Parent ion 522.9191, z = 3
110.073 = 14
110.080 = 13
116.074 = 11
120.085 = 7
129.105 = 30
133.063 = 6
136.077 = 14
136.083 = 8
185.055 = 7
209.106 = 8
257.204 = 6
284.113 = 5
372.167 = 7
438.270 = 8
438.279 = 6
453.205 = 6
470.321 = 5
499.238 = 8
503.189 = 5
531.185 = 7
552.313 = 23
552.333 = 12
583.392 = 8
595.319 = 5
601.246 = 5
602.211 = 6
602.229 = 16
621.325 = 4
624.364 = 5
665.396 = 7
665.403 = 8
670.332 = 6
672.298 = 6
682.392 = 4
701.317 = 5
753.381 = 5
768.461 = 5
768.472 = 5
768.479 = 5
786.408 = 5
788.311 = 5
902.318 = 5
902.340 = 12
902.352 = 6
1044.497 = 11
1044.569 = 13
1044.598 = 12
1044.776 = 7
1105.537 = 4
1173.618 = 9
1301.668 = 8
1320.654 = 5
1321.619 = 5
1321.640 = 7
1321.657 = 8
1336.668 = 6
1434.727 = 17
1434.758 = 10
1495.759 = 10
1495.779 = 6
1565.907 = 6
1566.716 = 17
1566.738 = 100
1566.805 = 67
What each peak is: 1566.738 (prec), 129.105 (y1-H2O), 552.313 (y4), 602.229 (b5), 110.073 (Imm-H), 136.077 (Imm-Y), 902.340 (b7), 1173.618 (y9), 438.270 (y3), 372.167 (int. YHA), 531.185 (b4), 665.396 (y5), 1336.668 (y10), 503.189 (a4), 788.311 (b6)
Top hit: DDYHAWNINYKK
Match confidence: near certain, 99%
Formula: C72H99N19O21 | Monoisotopic mass: 1565.7263 Da | Precursor mass error: +5.9 ppm | Share of listed intensity explained: 39% | Protein match: Voltage-gated hydrogen channel 1 (HVCN1, Q96D96) | Location: 33-44 | Taxon: Homo sapiens | Measured neutral mass: 1565.735 Da | Order not shown by the fragments: Y10-K12

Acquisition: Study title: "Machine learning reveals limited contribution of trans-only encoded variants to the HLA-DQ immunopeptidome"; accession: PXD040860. Origin (species): Homo sapiens. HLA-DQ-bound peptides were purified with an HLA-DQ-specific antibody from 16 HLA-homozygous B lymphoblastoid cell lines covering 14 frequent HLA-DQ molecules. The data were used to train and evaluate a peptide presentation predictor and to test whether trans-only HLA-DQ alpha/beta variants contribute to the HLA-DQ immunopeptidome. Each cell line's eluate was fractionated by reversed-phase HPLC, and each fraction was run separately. Sample details: run type: fraction series; strain: IHW09100; material: HLA-homozygous B lymphoblastoid cells; medium: RPMI with 15% fetal bovine serum and sodium pyruvate; extract: HLA-DQ-bound peptides (SPVL3 antibody affinity eluate); fraction: RP-HPLC fraction 19. Enzyme field: none; sample not digested. For these measurements the instrument was TripleTOF 5600.